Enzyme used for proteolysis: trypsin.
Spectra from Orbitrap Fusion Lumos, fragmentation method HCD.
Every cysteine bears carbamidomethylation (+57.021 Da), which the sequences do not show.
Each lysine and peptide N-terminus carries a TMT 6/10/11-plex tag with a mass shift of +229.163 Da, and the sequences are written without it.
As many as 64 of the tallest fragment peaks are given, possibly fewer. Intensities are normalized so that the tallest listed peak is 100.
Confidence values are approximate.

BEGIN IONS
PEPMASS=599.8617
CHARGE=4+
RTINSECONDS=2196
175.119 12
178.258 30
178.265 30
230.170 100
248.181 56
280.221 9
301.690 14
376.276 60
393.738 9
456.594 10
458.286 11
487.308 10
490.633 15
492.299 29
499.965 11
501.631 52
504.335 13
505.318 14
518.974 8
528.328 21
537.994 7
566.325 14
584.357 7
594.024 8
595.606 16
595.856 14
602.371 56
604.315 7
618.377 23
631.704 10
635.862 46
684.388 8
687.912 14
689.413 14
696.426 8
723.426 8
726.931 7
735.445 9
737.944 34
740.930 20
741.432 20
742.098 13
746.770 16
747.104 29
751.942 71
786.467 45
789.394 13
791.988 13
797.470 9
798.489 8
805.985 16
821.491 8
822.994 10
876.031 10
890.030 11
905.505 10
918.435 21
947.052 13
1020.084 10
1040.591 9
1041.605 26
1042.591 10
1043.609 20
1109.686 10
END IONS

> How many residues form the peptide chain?
A total of 15 residues.

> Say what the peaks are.
376.276 = y1, 504.335 = y2, 618.377 = y3, 689.413 = y4, 786.467 = y5, 393.738 = y5++, 1109.686 = y8, 741.432 = y11++, 905.505 = y14++, 458.286 = b4++, 566.325 = b6++, 499.965 = b9+++, 805.985 = b10++, 890.030 = b12++, 947.052 = b13++, 631.704 = b13+++, 487.308 = y2-NH3, 635.862 = b7-NH3++, 684.388 = b8-NH3++, 740.930 = b9-NH3++, 797.470 = b10-NH3++, 595.606 = parent-NH3++++, 230.170 = cleaved tag, 595.856 = parent-NH3++++ M+1

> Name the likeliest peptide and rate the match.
{"KQAESERPILPANQK": "99%"}

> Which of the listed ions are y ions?
y1, y2, y3, y4, y5, y8, y11 and y14.

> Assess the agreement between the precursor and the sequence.
From the calculated m/z, 599.8612, an error of +0.9 ppm follows.